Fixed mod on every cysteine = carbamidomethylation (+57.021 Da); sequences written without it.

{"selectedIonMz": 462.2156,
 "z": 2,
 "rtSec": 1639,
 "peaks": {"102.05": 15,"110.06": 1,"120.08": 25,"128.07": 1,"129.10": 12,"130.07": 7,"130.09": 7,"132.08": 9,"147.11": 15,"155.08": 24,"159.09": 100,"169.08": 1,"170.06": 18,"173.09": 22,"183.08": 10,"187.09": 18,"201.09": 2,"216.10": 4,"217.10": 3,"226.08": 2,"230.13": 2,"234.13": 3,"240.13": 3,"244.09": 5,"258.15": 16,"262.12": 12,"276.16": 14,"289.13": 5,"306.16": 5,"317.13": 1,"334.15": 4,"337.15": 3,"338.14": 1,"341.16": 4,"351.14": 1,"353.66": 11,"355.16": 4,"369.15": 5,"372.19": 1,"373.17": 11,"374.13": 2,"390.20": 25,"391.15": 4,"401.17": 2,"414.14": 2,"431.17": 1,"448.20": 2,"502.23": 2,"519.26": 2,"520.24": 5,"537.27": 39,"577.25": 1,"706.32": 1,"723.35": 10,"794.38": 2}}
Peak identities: y1 (147.11), y2 (276.16), y3 (390.20), y4 (537.27), y5 (723.35), y6 (794.38), b2 (201.09), y1-H2O (129.10), y1-NH3 (130.09), y2-H2O (258.15), y3-H2O (372.19), y3-NH3 (373.17), y4-H2O (519.26), y4-NH3 (520.24), y5-NH3 (706.32), y5-NH3++ (353.66), b2-H2O (183.08), b3-H2O (369.15), a1 (102.05), a2 (173.09), NE-CO internal (216.10), NE-H2O internal (226.08), FN-CO internal (234.13), NE internal (244.09), FN internal (262.12), WF-CO internal (306.16), WF internal (334.15), WFN internal (448.20), imm F (120.08), imm W (159.09)
Putative IDs:
1. EAWFNEK (0.99)
Modified residues: none | Precursor error: -2.0 ppm | Intensity explained: 76% | Backbone bonds with an ion: 6 of 6 | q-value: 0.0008 | Protein match: Keratin, type I cytoskeletal 10 (KRT10, P13645) | Protein positions: 337-343 | Protein's organism: Homo sapiens | Neutral mass: 922.417 Da | Termini: one end was not made by the enzyme

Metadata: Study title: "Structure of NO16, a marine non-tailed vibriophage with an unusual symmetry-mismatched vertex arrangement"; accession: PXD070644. Species listed for the study: Vibrio anguillarum and Elsinorevirus NO16. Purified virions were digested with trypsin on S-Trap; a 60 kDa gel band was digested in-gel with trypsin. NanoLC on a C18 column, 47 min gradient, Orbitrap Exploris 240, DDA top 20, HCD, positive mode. Sample conditions: material: SDS-PAGE gel band (60 kDa) of purified phage preparation; extract: in-gel trypsin digestion. Enzyme used for proteolysis: trypsin. The instrument was Orbitrap Exploris 240, and the fragmentation method was HCD.